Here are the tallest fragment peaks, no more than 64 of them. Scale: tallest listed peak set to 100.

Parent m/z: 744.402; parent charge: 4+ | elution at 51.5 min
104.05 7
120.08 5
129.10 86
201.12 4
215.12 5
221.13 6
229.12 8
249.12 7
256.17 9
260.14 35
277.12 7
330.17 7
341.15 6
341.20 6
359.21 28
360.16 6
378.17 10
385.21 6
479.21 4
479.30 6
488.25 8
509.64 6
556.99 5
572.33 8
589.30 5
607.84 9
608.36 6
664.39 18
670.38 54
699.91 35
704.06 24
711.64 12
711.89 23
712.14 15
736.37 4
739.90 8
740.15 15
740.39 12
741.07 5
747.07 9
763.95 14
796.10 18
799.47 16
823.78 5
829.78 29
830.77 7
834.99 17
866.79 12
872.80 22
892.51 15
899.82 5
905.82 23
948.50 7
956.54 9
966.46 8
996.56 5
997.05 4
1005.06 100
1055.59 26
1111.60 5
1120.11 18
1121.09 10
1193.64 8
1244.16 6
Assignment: MKVETFETPQDAAKALAGEVAELIRTR (near certain)
Modifications: none | Elemental formula: C129H216N36O42S | Theoretical neutral mass: 2973.5594 Da | Bonds covered: 18 of 26 | From protein: Glucosamine-6-phosphate deaminase (nagB, B2UN29) | Protein positions: 57-83 | Taxon: Akkermansia muciniphila | Precursor neutral mass: 2973.579 Da | Residues the ladder does not order: G18-E19, V20-R27
Ion assignments: y19^2+ at 1005.06; y19^3+ at 670.38; b2 at 260.14; y13^2+ at 699.91; y23^3+ at 829.78; b3 at 359.21; y20^2+ at 1055.59; y20^3+ at 704.06; y25^3+ at 905.82; y26^4+ M+1 at 711.89; y24^3+ at 872.80; y21^2+ at 1120.11; y22^3+ at 796.10; y12^2+ at 664.39; y16^2+ at 834.99; y15^2+ at 799.47; parent-NH3^4+ at 740.15; y17^2+ at 892.51; y26^4+ M+2 at 712.14; y14^2+ at 763.95; y26^4+ at 711.64; parent-NH3^4+ M+1 at 740.39; ETF internal at 378.17; y21^3+ at 747.07; y11^2+ at 607.84; ALA internal at 256.17; y18^2+ at 956.54; b4 at 488.25; VE internal at 229.12; parent-H2O^4+ at 739.90; y22^2+ at 1193.64; y10^2+ at 572.33; b8 at 966.46; TF internal at 249.12; immonium M at 104.05; FE internal at 277.12; VET internal at 330.17; ETF-H2O internal at 360.16; PQD internal at 341.15; b3-H2O at 341.20; TF-CO internal at 221.13; y23^2+ at 1244.16; y8^2+ at 479.30; y14^3+ at 509.64; y16^3+ at 556.99; y21-NH3^2+ at 1111.60; y19-NH3^2+ at 996.56; immonium F at 120.08; b5 at 589.30; VE-CO internal at 201.12; b6 at 736.37; TFET internal at 479.21

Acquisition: In terms of species, the sample is from Akkermansia muciniphila ATCC BAA-835. The digesting enzyme was trypsin. Mass spectrometer Orbitrap Exploris 480, fragmentation HCD.